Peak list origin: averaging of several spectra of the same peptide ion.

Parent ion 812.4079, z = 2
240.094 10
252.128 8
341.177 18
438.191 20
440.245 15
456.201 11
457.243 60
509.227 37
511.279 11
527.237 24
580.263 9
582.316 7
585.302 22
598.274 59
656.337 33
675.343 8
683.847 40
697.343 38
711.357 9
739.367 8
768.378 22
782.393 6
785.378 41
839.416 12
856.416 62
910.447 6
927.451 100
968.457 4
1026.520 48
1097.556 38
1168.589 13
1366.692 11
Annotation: 240.094 = b2-H2O; 341.177 = int(PTAA); 438.191 = b4-H2O; 440.245 = int(PTAAV); 456.201 = b4; 457.243 = y4; 509.227 = b5-H2O; 511.279 = int(PTAAVA); 527.237 = b5; 580.263 = b6-H2O; 585.302 = y5; 598.274 = b6; 656.337 = y6; 683.847 = y14++; 697.343 = b7; 739.367 = y15-NH3++; 768.378 = b8; 785.378 = y7; 839.416 = b9; 856.416 = y8; 927.451 = y9; 968.457 = b10; 1026.520 = y10; 1097.556 = y11; 1168.589 = y12; 1366.692 = y14
Best match: (ac)-SQPTAAVAAEAQPQGR
Estimated probability: 99%
Alternatives: none found
Mods: acetylation on the N-terminus
Monoisotopic mass: 1622.8012 Da
Share of listed intensity explained: 95%

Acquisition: This sample is of Zea mays origin. The fragmentation method was CID.